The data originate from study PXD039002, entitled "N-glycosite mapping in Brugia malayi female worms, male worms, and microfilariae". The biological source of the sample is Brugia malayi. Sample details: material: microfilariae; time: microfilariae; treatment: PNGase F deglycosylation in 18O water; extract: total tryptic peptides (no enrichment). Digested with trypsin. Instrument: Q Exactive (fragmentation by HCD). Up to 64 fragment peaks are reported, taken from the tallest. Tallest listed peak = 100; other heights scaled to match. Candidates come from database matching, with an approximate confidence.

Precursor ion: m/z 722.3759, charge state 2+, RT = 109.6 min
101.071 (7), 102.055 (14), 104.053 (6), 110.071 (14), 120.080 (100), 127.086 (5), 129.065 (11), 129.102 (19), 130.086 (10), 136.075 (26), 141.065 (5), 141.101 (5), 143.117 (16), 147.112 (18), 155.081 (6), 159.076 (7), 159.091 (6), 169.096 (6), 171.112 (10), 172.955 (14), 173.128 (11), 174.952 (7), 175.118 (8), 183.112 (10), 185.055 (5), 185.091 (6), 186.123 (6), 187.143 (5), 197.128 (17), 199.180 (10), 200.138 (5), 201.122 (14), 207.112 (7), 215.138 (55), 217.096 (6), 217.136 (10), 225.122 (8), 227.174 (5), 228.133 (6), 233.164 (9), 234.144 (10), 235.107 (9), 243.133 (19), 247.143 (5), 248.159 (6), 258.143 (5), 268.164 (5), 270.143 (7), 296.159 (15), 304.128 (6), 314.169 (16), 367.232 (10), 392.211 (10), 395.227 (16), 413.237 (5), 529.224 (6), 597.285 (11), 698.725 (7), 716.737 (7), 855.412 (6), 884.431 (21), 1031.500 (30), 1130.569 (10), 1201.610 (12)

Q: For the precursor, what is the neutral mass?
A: Computed: 1442.737 Da. Method: (m/z − 1.00728) × 2.

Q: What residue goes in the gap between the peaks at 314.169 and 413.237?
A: The separation is 99.068, consistent with valine (V) at residue mass 99.068.

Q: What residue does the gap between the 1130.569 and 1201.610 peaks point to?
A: The distance between the peaks is 71.041, which fits the residue mass of alanine (A), 71.037.

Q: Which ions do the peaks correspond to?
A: 147.112 [y1 +K] | 248.159 [y2 +T] | 395.227 [y3 +F] | 597.285 [y5 +SD] | 884.431 [y8 +SSL] | 1031.500 [y9 +F] | 1130.569 [y10 +V] | 1201.610 [y11 +A] | 243.133 [b2 +EI] | 314.169 [b3 +A] | 413.237 [b4 +V] | 129.102 [y1-H2O] | 130.086 [y1-NH3] | 225.122 [b2-H2O] | 296.159 [b3-H2O] | 102.055 [a1] | 215.138 [a2] | 143.117 [internal-AV-CO] | 171.112 [internal-AV] | 173.128 [internal-SL-CO] | 183.112 [internal-SL-H2O] | 201.122 [internal-SL] | 207.112 [internal-FS-CO] | 217.096 [internal-FS-H2O] | 235.107 [internal-FS] | 247.143 [internal-VF] | 120.080 [imm F]

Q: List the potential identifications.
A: EIAVFSSLSDFTK
Confidence: 90%

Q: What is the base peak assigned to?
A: The ion imm F gives the peak at m/z 120.080; it corresponds to the immonium ion of phenylalanine.

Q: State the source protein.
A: alpha-glucosidase (bma-atgp-1.3, A0A0H5S3T1), residues 347 to 359; it is shared, with other genes numbering 1.

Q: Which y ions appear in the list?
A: y1, y2, y3, y5, y8, y9, y10 and y11.